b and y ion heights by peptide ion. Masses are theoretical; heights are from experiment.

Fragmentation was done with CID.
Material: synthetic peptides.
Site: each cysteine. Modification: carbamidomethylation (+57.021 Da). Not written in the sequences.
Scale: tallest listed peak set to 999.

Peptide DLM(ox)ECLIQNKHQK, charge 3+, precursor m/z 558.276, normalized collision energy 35
206.619 1 y3++
229.118 134 b2
275.171 18 y2
327.688 4 y5++
376.154 18 b3
391.717 9 y6++
412.230 26 y3
448.259 38 y7++
504.801 18 y8++
540.325 153 y4
584.816 80 y9++
631.299 12 b10++
649.338 374 y10++
654.368 20 y5
665.227 23 b5
722.855 999 y11++
763.858 99 b12++
778.311 6 b6
779.397 16 y12++
782.427 17 y6
891.395 5 b7
895.511 5 y7
1019.454 1 b8
1168.625 1 y9
1261.592 1 b10
1297.668 2 y10
1398.650 1 b11

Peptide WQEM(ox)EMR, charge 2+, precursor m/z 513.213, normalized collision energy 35
175.119 41 y1
306.159 67 y2
315.145 348 b2
356.144 5 y5++
420.173 27 y6++
435.202 27 y3
444.188 80 b3
582.237 157 y4
591.223 16 b4
711.280 999 y5
720.266 25 b5
839.339 94 y6
851.306 23 b6

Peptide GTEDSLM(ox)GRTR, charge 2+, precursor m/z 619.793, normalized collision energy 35
175.119 8 y1
276.167 49 y2
288.119 5 b3
318.666 10 y5++
375.208 10 y6++
403.146 25 b4
418.724 999 y7++
432.268 6 y3
476.237 196 y8++
482.214 5 b9++
489.289 46 y4
490.178 27 b5
532.737 10 b10++
540.759 27 y9++
591.283 14 y10++
603.262 39 b6
636.325 14 y5
749.409 5 y6
750.297 12 b7
807.319 4 b8
836.441 6 y7
951.468 3 y8
963.420 29 b9
1064.468 45 b10
1080.510 1 y9

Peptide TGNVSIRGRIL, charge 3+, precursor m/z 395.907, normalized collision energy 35
132.102 2 y1
159.076 75 b2
201.147 1 y3++
245.186 5 y2
273.119 24 b3
307.708 12 y5++
364.706 38 b7++
372.188 21 b4
393.217 1 b8++
407.767 237 y7++
457.301 406 y8++
459.220 5 b5
471.267 3 b9++
514.322 999 y9++
527.809 7 b10++
542.833 790 y10++
572.304 1 b6
614.410 1 y5
728.405 1 b7
814.526 1 y7

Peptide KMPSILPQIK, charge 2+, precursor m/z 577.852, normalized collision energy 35
260.143 155 b2
260.197 155 y2
299.700 1 y5++
356.242 1 y6++
357.195 3 b3
384.228 1 b7++
388.255 16 y3
399.758 6 y7++
444.228 2 b4
448.257 397 b8++
448.284 397 y8++
485.308 104 y4
504.799 24 b9++
513.804 347 y9++
557.312 25 b5
598.392 67 y5
670.396 39 b6
711.476 38 y6
767.448 5 b7
798.508 47 y7
895.507 999 b8
895.561 999 y8
1008.591 33 b9
1026.602 154 y9

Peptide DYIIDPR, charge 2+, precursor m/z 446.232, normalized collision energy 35
175.119 12 y1
272.172 608 y2
279.098 556 b2
307.187 65 y5++
387.199 216 y3
388.719 8 y6++
392.182 633 b3
500.283 999 y4
505.266 184 b4
613.367 806 y5
620.293 297 b5
717.345 1 b6
776.430 1 y6

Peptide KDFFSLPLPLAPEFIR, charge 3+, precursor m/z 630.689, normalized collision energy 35
269.637 1 b4++
288.203 5 y2
313.153 2 b5++
331.187 237 y5++
366.706 63 y6++
391.198 2 b3
418.221 113 b7++
423.248 1 y7++
435.271 34 y3
471.774 999 y8++
474.763 44 b8++
523.289 139 b9++
528.316 5 y9++
538.266 15 b4
564.314 37 y4
576.842 144 y10++
579.832 222 b10++
615.350 679 b11++
625.298 10 b5
661.367 966 y5
676.900 10 y12++
728.398 11 b13++
732.404 217 y6
738.382 181 b6
750.435 5 y13++
801.932 14 b14++
835.435 18 b7
845.488 65 y7
881.482 12 y15++
942.541 297 y8
948.519 578 b8
1045.572 1 b9
1055.625 8 y9
1152.678 5 y10
1158.656 22 b10
1229.693 77 b11
1326.746 1 b12

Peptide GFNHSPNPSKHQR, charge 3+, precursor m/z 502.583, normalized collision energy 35
175.119 148 y1
205.097 29 b2
220.622 210 y3++
272.119 46 b5++
284.669 81 y4++
303.178 219 y2
319.140 58 b3
376.712 586 y6++
377.667 258 b7++
433.733 64 y7++
440.236 882 y3
456.199 311 b4
469.709 245 b9++
482.260 999 y8++
525.776 673 y9++
543.231 379 b5
568.331 363 y4
594.305 437 y10++
602.286 93 b11++
651.327 362 y11++
655.363 52 y5
666.316 89 b12++
724.861 43 y12++
752.416 523 y6
754.327 581 b7
938.411 66 b9
963.512 48 y8

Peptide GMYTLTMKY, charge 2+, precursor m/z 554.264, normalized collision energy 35
182.081 425 y1
189.069 84 b2
310.176 182 y2
328.178 4 y5++
352.133 121 b3
378.702 2 y6++
441.217 151 y3
453.180 176 b4
460.233 388 y7++
463.727 514 b8++
525.754 64 y8++
542.264 412 y4
566.264 262 b5
655.348 192 y5
667.312 148 b6
756.396 392 y6
798.352 516 b7
919.459 471 y7
926.447 999 b8

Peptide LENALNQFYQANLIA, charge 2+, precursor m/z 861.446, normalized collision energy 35
243.134 2 b2
316.223 29 y3
357.177 61 b3
428.214 124 b4
430.266 105 y4
501.303 127 y5
541.298 680 b5
629.362 508 y6
655.341 294 b6
783.400 622 b7
792.425 746 y7
930.468 597 b8
939.493 636 y8
1067.552 333 y9
1093.531 801 b9
1181.595 999 y10
1221.590 400 b10
1292.627 449 b11
1294.679 109 y11
1365.716 40 y12
1406.670 340 b12
1479.759 6 y13
1519.754 721 b13
1632.838 1 b14

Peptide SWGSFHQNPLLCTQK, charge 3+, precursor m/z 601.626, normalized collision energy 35
268.628 1 y4++
274.119 107 b2
275.171 13 y2
325.171 3 y5++
331.140 6 b3
376.219 4 y3
415.683 2 b7++
418.172 2 b4
430.239 47 y7++
472.704 17 b8++
487.260 9 y8++
521.230 22 b9++
536.250 47 y4
551.290 12 y9++
565.241 14 b5
577.773 66 b10++
634.315 33 b11++
649.334 107 y5
693.353 22 y11++
702.299 5 b6
714.330 6 b12++
736.869 38 y12++
762.418 13 y6
765.380 999 y13++
828.883 13 b14++
830.358 5 b7
858.420 10 y14++
859.471 32 y7
944.401 18 b8
973.514 5 y8
1101.572 3 y9
1154.538 3 b10
1267.622 1 b11

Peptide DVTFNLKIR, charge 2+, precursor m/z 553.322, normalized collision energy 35
175.119 41 y1
215.103 73 b2
265.195 1 y4++
288.203 101 y2
316.150 69 b3
322.216 47 y5++
395.750 145 y6++
416.298 157 y3
446.274 999 y7++
463.219 8 b4
466.266 1 b8++
495.808 345 y8++
529.382 136 y4
577.262 11 b5
643.425 346 y5
690.346 43 b6
790.493 286 y6
818.441 9 b7
891.541 357 y7
931.525 60 b8
990.609 1 y8

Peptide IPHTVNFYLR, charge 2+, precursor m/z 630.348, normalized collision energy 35
175.119 1 y1
211.144 5 b2
288.203 3 y2
348.203 15 b3
405.219 2 b7++
406.227 1 y6++
449.251 5 b4
451.266 6 y3
456.751 1 y7++
486.751 1 b8++
525.280 999 y8++
543.293 1 b9++
548.319 7 b5
573.806 197 y9++
598.335 9 y4
662.362 3 b6
712.378 39 y5
809.430 3 b7
811.446 77 y6
912.494 107 y7
972.494 3 b8
1049.553 54 y8
1085.578 5 b9
1146.605 3 y9